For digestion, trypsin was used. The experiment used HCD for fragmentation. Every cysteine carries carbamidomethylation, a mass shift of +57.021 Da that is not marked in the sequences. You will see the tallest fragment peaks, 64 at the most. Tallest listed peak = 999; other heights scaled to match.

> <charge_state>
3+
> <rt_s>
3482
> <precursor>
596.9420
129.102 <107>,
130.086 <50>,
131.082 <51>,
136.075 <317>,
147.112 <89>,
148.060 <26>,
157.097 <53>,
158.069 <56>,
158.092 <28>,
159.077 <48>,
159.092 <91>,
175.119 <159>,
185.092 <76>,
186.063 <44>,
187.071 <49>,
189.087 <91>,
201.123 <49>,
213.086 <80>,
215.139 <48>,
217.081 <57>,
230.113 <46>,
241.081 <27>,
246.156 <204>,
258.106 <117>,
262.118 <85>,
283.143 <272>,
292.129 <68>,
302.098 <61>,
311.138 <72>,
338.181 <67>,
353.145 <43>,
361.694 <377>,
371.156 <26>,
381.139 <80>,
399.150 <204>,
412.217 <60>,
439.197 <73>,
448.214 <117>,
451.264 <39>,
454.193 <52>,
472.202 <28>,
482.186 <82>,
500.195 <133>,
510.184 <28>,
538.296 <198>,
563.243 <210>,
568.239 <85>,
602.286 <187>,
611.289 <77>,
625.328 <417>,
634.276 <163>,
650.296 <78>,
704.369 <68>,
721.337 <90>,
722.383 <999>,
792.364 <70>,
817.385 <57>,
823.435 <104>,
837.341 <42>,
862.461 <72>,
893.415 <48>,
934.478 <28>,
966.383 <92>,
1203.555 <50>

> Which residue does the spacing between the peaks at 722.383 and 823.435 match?
The match is threonine (T): gap 101.052, residue mass 101.048.

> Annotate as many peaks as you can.
175.12 y1+ +R
338.18 y2+ +Y
451.26 y3+ +L
538.30 y4+ +S
625.33 y5+ +S
722.38 y6+ +P
361.69 y6++
823.44 y7+ +T
412.22 y7++
611.29 y11++
311.14 b2+ +FY
439.20 b3+ +Q
568.24 b4+ +E
837.34 b7+ +PN(deam)G
966.38 b8+ +E
158.09 y1-NH3+
704.37 y6-H2O+
1203.56 y11-H2O+
602.29 y11-H2O++
283.14 a2+
157.10 int. PS-CO
159.08 int. GE-CO
185.09 int. PS
187.07 int. GE
201.12 int. SL
213.09 int. PN(deam)
230.11 int. QE-CO
258.11 int. QE
292.13 int. YQ
302.10 int. N(deam)GE
399.15 int. EPN(deam)G
500.20 int. PN(deam)GET
136.08 Y immonium

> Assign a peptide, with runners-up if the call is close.
#1 FYQEPN(deam)GETPSSLYR, secure